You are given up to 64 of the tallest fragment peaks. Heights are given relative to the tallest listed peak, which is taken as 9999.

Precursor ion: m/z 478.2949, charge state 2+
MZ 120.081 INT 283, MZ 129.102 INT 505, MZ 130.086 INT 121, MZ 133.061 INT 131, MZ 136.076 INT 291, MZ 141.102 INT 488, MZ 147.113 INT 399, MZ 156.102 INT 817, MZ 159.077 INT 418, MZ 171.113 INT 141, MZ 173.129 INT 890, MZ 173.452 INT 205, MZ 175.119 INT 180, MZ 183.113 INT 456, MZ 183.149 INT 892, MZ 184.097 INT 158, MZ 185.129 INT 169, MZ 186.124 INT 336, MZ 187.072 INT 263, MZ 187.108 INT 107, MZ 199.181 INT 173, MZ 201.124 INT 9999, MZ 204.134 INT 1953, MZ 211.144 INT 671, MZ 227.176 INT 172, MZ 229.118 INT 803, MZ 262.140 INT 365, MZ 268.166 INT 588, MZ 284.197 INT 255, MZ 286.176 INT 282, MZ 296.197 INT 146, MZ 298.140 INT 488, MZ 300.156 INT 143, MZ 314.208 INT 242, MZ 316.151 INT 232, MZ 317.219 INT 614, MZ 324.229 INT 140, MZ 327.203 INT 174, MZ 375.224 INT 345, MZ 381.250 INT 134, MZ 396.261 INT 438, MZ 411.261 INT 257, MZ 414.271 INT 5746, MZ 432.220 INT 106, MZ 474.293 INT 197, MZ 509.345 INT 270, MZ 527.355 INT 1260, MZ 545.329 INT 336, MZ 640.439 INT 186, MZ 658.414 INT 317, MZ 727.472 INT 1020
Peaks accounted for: y1 147.113, y2 204.134, y3 317.219, y4 414.271, y5 527.355, y6 640.439, y7 727.472, b2 229.118, b3 316.151, y1-H2O 129.102, y1-NH3 130.086, y2-H2O 186.124, y2-NH3 187.108, y4-H2O 396.261, b3-H2O 298.140, a2 201.124, int LG 171.113, int LP-CO 183.149, int IL-CO 199.181, int LP 211.144, int IL 227.176, int PLG 268.166, int ISI-H2O 296.197, int ISI 314.208, int ILP 324.229, int LPLG 381.250, int SILP 411.261
Call: DISILPLGK, confident, 99%
Chemical formula: C44H78N10O13; Calculated monoisotopic mass: 954.5750 Da; Bond coverage: 7 of 8; Source protein: Inner membrane protein CreD (HMPREF0397_1237, D5RDF2); Position in protein: 226-234; Organism: Fusobacterium nucleatum; Precursor neutral mass: 954.575 Da
Probable second peptide in the scan: DAILAVLDK, charge 2, m/z 479.28; its peaks: b2 187.072, y2 262.140, b3 300.156, y3 375.224, y4 474.293, y5 545.329, y6 658.414

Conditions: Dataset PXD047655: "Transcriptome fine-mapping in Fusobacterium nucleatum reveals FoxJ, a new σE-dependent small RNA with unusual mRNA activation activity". Derived from Fusobacterium nucleatum subsp. nucleatum ATCC 23726. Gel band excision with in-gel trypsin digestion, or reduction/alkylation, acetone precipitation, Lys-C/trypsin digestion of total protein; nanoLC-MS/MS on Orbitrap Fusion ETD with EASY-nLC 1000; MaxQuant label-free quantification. Sample details: strain: ATCC 23726; material: cells; genome: NZ_CP028109.1. The proteins underwent trypsin digestion. Acquired on Orbitrap Fusion with HCD.